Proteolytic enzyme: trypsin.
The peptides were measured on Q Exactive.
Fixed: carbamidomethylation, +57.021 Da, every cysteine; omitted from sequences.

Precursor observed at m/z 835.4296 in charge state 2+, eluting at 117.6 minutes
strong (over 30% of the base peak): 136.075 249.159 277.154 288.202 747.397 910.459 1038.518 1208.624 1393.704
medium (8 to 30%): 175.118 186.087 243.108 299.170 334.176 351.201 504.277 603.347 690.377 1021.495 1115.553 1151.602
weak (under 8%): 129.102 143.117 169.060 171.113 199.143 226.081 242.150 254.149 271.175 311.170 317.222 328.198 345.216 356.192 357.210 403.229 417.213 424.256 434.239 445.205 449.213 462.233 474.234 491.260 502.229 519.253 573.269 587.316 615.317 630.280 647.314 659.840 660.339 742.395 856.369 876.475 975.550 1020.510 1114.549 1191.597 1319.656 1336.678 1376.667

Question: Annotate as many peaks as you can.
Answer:
- y1, 175.118
- y2, 288.202
- y3, 403.229
- y4, 504.277
- y5, 603.347
- y6, 690.377
- y7, 747.397
- y8, 910.459
- y9, 1038.518
- y10, 1151.602
- y11, 1208.624
- y12, 1336.678
- y13, 1393.704
- b2, 277.154
- b3, 334.176
- b4, 462.233
- b5, 519.253
- y2-NH3, 271.175
- y9-H2O, 1020.510
- y9-NH3, 1021.495
- y11-NH3, 1191.597
- y12-NH3, 1319.656
- y12-H2O(2+), 659.840
- y13-NH3, 1376.667
- b4-NH3, 445.205
- b5-NH3, 502.229
- b6-NH3, 615.317
- a2, 249.159
- a4, 434.239
- a5, 491.260
- LG-CO internal, 143.117
- LG internal, 171.113
- GQ internal, 186.087
- LQ internal, 242.150
- GQG internal, 243.108
- LGQ internal, 299.170
- LGQG internal, 356.192
- imm. Y, 136.075
- y12-H2O(2+) 13C, 660.339

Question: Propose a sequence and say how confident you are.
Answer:
* YLGQGLQYGSVTDLR - 99%

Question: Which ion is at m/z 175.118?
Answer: The peak at m/z 175.118 is assigned to y1, which represents the last residue (R), charge 1+.

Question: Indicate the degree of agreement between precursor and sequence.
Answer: By calculation the m/z is 835.4308, which means an error of -1.5 ppm.

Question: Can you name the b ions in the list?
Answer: b2, b3, b4 and b5.